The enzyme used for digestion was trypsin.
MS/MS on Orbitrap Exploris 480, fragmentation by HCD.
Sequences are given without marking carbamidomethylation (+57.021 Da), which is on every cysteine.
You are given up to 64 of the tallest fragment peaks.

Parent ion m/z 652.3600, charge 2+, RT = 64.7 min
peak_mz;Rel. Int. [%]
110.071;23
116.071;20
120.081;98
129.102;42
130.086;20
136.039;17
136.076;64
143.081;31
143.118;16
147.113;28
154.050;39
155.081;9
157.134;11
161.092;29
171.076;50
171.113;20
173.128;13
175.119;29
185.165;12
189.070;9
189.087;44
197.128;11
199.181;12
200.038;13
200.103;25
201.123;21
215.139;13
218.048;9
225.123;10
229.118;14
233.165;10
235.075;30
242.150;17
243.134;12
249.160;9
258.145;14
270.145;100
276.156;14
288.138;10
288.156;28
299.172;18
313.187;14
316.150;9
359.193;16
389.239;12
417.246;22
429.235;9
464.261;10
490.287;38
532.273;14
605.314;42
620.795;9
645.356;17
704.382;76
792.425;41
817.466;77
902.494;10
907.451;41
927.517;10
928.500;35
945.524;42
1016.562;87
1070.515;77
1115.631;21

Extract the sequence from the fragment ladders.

Since the precursor at m/z 652.3600 has charge 2+, its neutral mass is 1302.705 Da.

y series from the C-terminal end, starting value H2O + H+ (19.018):
y1 147.113: +128.095 = K
y2 276.156: +129.043 = E
y3 389.239: +113.083 = L/I
y4 490.287: +101.048 = T
y5 605.314: +115.027 = D
y6 704.382: +99.068 = V
y7 817.466: +113.084 = L/I
y8 945.524: +128.058 = Q
y9 1016.562: +71.038 = A
y10 1115.631: +99.069 = V
From the last y ion up to MH+: 188.08 = a gap, perhaps G + M, or S + T

The b ions, taken from the N-terminus, build up from a proton (1.007):
b2 189.087: +188.080 = a gap, perhaps G + M, or S + T
b3 288.156: +99.069 = V
b4 359.193: +71.037 = A

The steps fix {188.080}VAQLVDTLEK, where a mass stands for residues that they leave open. L stands for leucine or isoleucine, which have the same mass.

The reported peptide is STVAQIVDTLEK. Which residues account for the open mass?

Gap 188.080 -> ST (188.080)
Calculated mass 1302.703 Da; observed 1302.705 Da.

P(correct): 0.99
Peak identities:
ion	m/z
y1	147.113
y2	276.156
y3	389.239
y4	490.287
y5	605.314
y6	704.382
y7	817.466
y8	945.524
y9	1016.562
y10	1115.631
b2	189.087
b3	288.156
b4	359.193
y1-18	129.102
y1-17	130.086
y2-18	258.145
y8-18	927.517
y8-17	928.500
y8-18(2+)	464.261
b2-18	171.076
b3-18	270.145
a2	161.092
int VA-28	143.118
int VA	171.113
int TV-28	173.128
int TL-18	197.128
int AQ	200.103
int TV	201.123
int TL	215.139
int LE-18	225.123
int QI	242.150
int LE	243.134
int VAQ	299.172
int AQI	313.187
int VDT	316.150
int IVDT	429.235
Apparently also in the isolation window: SM(+15.99)YDFLDIER (2+), giving y1 175.119, b2 235.075, y3 417.246, y4 532.273, y5 645.356, y6 792.425, y7 907.451, y8 1070.515